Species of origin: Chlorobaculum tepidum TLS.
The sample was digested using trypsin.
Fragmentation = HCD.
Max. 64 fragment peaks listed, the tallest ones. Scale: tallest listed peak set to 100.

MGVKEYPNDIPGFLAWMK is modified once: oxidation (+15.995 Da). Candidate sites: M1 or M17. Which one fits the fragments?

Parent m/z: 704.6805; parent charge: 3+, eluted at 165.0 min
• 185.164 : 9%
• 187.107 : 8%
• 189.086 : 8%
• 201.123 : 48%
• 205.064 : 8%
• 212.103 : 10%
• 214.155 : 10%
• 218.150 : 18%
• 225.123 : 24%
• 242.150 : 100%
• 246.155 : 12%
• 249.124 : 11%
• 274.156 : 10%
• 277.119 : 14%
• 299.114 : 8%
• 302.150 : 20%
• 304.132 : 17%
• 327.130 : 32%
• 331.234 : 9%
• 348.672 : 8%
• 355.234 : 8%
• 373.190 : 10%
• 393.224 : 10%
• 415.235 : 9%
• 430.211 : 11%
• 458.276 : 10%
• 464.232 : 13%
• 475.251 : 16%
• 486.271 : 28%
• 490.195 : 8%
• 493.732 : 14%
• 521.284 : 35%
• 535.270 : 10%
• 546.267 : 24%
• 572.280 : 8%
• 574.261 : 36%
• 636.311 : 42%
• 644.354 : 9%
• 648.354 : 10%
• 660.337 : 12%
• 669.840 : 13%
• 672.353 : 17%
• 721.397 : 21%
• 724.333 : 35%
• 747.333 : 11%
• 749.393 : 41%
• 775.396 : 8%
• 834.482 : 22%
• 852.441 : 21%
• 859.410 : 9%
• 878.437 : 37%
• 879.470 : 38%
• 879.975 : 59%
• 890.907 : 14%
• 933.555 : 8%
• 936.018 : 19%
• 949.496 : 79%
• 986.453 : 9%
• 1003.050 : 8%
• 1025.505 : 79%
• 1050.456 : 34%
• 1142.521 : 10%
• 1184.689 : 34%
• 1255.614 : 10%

The site turns out to be M1: M[+15.9949]GVKEYPNDIPGFLAWMK. ion(s): b6 at 724.333, y8 at 949.496 and b9 at 1050.456 | fits: M1 | does not fit: M17.

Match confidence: high
Assigned peaks:
  464.232 y3
  535.270 y4
  648.354 y5
  852.441 y7
  949.496 y8
  475.251 y8^2
  205.064 b2
  304.132 b3
  724.333 b6
  1050.456 b9
  660.337 b6-CH4SO
  986.453 b9-CH4SO